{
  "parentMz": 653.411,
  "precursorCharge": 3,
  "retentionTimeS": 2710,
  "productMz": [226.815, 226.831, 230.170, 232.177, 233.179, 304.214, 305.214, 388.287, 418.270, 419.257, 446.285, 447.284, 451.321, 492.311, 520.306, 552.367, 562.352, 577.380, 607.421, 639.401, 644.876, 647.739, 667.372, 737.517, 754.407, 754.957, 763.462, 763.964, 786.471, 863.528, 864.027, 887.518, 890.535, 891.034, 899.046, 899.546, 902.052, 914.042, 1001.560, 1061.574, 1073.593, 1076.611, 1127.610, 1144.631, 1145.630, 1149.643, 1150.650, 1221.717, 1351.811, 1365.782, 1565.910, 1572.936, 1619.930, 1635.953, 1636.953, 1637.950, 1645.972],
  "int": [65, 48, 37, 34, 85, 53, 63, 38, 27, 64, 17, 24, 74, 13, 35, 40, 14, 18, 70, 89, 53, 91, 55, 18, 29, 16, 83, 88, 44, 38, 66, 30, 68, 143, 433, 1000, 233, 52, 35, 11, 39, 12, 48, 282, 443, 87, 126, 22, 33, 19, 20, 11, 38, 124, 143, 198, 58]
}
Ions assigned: 451.321 [y1 +K(+304.21)], 607.421 [y2 +R], 304.214 [y2++], 418.270 [y4++ +ID], 1221.717 [y8], 737.517 [b1 +(+304.21)-K(+304.21)], 562.352 [b5++], 1351.811 [b7 +ID], 647.739 [precursor-NH3+++], 305.214 [tag ion]
Candidate: (+304.21)-K(+304.21)ASVEIDRK(+304.21), high, 85%
PTMs: a TMTpro tag on the N-terminus, a TMTpro tag on K1 and a TMTpro tag on K9
Chemical formula: C68[13C]21H155N17[15N]6O24
Explained intensity: 9%
Backbone bonds with an ion: 4 of 8
Measured neutral mass: 1957.211 Da

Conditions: Proteolysis was carried out with trypsin. These spectra were measured on Orbitrap Fusion Lumos.